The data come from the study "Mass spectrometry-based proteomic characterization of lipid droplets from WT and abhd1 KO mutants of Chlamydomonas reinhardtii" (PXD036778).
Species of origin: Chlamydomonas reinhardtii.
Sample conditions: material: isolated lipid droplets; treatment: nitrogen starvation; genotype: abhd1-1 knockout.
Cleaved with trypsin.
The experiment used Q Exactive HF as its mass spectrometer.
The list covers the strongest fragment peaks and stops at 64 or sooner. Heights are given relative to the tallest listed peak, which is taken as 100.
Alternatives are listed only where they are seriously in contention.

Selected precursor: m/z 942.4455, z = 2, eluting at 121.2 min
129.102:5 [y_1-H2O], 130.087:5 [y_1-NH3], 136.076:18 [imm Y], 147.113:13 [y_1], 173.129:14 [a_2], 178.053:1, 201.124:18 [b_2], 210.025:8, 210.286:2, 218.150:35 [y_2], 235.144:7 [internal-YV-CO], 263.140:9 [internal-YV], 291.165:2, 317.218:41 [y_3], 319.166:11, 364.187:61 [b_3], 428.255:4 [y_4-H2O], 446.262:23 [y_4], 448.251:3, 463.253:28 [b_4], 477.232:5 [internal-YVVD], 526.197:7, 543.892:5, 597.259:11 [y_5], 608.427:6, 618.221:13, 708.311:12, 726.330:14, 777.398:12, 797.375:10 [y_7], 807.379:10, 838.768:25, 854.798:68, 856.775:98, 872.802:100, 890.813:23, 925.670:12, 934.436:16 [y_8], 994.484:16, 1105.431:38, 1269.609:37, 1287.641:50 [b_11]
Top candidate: SIYVVDLC[Carbamidomethyl]HSLC[Trioxidation]EVAK [fairly high, 90%]
Modifications: carbamidomethylation on C8 and trioxidation on C12 | Theoretical neutral mass: 1882.8805 Da | Error: -2.1 ppm | Bonds covered: 10 of 15 | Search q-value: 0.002 | From protein: Betaine lipid synthase (BTA1, Q6DN05) | Position in protein: 117-132 | Observed mass: 1882.876 Da | Stretches of unproven order: S1-I2, V5-C8, S10-L11